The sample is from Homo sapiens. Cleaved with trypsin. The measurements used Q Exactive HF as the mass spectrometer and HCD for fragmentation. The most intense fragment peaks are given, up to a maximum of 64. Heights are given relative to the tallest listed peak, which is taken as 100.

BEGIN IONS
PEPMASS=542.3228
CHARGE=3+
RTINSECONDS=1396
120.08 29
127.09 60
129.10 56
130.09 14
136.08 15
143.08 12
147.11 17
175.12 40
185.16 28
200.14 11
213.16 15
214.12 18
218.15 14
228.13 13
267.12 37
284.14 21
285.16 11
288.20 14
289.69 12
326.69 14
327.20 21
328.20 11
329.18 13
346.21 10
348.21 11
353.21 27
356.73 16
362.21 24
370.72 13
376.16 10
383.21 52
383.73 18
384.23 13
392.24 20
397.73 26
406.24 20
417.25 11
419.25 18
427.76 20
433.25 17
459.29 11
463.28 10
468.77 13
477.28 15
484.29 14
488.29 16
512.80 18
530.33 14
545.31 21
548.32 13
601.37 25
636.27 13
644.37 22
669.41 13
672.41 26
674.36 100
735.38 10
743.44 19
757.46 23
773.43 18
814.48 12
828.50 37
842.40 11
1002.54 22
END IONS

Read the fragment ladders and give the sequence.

The precursor at m/z 542.3228 with charge 3+ has a neutral mass of 1623.947 Da.

y series, C-terminal end first, starting from the mass of water plus a proton (19.018):
y1 147.11: +128.09 = K
y2 218.15: +71.04 = A
y3 346.21: +128.06 = Q
y4 459.29: +113.08 = L/I
y5 530.33: +71.04 = A
y6 601.37: +71.04 = A
y7 672.41: +71.04 = A
y8 743.44: +71.03 = A
y9 814.48: +71.04 = A
Last y ion to MH+: 810.47 = an unassigned stretch

b ions read from the N-terminal end; the starting point is a proton (1.007):
b? 484.29: +483.28 = an unassigned stretch
b? 669.41: +185.12 = K(+57.02)

Between the cleavages of b 669.41 and y 814.48, by the precursor mass: 142.07 = tentatively A + A

That gives (483.28 Da)K[Carbamidomethyl](142.07 Da)AAAAALQAK; these steps do not settle the rest. Read L as L or I.

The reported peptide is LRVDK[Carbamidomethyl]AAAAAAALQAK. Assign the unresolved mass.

The gap of 483.28 is LRVD, calculated 483.281.
The gap of 142.07 is AA, calculated 142.074.
Peptide mass: 1623.942 Da (calculated).

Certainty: 85%
Identified fragments: 127.09 = b2-NH3 2+ | 129.10 = y1-H2O | 397.73 = b7-NH3 2+ | 672.41 = y7 | 601.37 = y6 | 362.21 = b6-NH3 2+ | 327.20 = AAAL internal | 406.24 = b7 2+ | 743.44 = y8 | 214.12 = AAA internal | 512.80 = b10 2+ | 147.11 = y1 | 433.25 = b8-NH3 2+ | 477.28 = b9 2+ | 130.09 = y1-NH3 | 484.29 = b4 | 326.69 = b5-NH3 2+ | 530.33 = y5 | 218.15 = y2 | 548.32 = b11 2+ | 384.23 = AALQ internal | 468.77 = b9-NH3 2+ | 370.72 = b6 2+ | 669.41 = b5 | 329.18 = y3-NH3 | 814.48 = y9 | 200.14 = y2-H2O | 328.20 = y3-H2O | 459.29 = y4 | 285.16 = AAAA internal | 346.21 = y3